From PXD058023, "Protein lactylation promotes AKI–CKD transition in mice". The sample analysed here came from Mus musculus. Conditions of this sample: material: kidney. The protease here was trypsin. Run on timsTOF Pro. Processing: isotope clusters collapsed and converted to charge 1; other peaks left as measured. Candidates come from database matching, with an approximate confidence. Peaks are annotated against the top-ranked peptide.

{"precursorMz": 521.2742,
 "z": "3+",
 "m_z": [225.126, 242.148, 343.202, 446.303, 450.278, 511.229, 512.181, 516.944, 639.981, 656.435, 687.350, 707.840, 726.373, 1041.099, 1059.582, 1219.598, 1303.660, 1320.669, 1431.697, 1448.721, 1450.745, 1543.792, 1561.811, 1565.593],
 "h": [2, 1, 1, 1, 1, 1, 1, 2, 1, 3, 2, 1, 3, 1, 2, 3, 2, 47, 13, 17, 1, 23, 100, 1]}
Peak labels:
446.30 → y3 +LK[Carboxymethyl]K
656.44 → y5 +PL
450.28 → y7^2 +DK
1059.58 → y8 +C[Carbamidomethyl]
1219.60 → y9 +C[Carbamidomethyl]
1320.67 → y10 +T
1448.72 → y11 +Q
242.15 → b2 +LQ
343.20 → b3 +T
1303.66 → y10-NH3
1431.70 → y11-NH3
225.13 → b2-NH3
1561.81 → precursor
Suggested sequence: LQTC[Carbamidomethyl]C[Carbamidomethyl]DKPLLK[Carboxymethyl]K (65%); or LQTC[Carbamidomethyl]C[Carbamidomethyl]DKPLLKK[Carboxymethyl] (5%); or something unlisted (30%)
Localization is not certain.